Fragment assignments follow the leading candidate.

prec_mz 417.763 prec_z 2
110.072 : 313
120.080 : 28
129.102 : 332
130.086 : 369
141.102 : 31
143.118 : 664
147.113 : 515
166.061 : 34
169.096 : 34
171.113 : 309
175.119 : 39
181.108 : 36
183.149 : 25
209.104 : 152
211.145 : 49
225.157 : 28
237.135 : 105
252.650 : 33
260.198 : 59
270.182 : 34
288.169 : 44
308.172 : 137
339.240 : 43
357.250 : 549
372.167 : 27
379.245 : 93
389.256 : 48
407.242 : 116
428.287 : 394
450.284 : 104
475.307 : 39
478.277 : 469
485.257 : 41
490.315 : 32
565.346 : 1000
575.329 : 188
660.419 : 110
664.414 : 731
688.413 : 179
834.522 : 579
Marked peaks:
147.113  y1
260.198  y2
357.250  y3
428.287  y4
565.346  y5
664.414  y6
389.256  y7(2+)
171.113  b2
270.182  b3
407.242  b4
478.277  b5
575.329  b6
288.169  b6(2+)
688.413  b7
129.102  y1-18
130.086  y1-17
339.240  y3-18
143.118  a2
379.245  a4
450.284  a5
660.419  a7
834.522  precursor
141.102  int. AP-28
169.096  int. AP
181.108  int. HA-28
183.149  int. PI-28
209.104  int. HA
211.145  int. PI
237.135  int. VH
308.172  int. VHA
110.072  immonium H
Top candidate: GLVHAPIK (confidence 99%)
Chemical formula: C39H67N11O9 | Calculated mass: 833.5123 Da | Share of listed intensity explained: 96% | Bond coverage: 7 of 7 | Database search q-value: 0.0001 | Stretches of unproven order: none

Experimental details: Peptides were produced with trypsin as the protease.